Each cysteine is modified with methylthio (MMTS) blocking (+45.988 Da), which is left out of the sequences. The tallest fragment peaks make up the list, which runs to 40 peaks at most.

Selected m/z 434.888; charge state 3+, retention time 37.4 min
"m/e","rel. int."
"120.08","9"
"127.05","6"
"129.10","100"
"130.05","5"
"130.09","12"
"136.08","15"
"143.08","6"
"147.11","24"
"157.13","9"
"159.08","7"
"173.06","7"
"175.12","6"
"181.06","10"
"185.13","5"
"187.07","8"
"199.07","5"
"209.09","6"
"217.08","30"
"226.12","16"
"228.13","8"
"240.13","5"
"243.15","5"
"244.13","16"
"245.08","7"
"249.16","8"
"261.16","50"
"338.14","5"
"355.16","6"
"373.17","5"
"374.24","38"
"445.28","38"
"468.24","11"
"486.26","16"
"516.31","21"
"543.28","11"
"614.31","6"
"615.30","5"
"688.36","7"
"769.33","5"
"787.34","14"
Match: DEKLEGDAALNK, probability 0.99
Modified residues: none | Formula: C54H91N15O22 | Calculated mass: 1301.6463 Da | Bonds covered: 9 of 11 | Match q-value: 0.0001 | Precursor neutral mass: 1301.642 Da | Stretches of unproven order: D1-E2, G6-D7
Labelled peaks: 129.10: y1-18 | 130.09: y1-17 | 143.08: AA internal | 147.11: y1 | 157.13: AL-28 internal | 159.08: EG-28 internal | 173.06: GD internal | 185.13: AL internal | 187.07: EG internal | 217.08: a2 | 228.13: LN internal | 243.15: y2-18 | 244.13: y2-17 | 245.08: b2 | 261.16: y2 | 355.16: b3-18 | 373.17: b3 | 374.24: y3 | 445.28: y4 | 468.24: b4-18 | 486.26: b4 | 516.31: y5 | 614.31: y6-17 | 615.30: b5 | 688.36: y7 | 769.33: b7-18 | 787.34: b7

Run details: Derived from Marchantia polymorpha. The protease here was trypsin. The measurements used Orbitrap Exploris 480 as the mass spectrometer and HCD for fragmentation.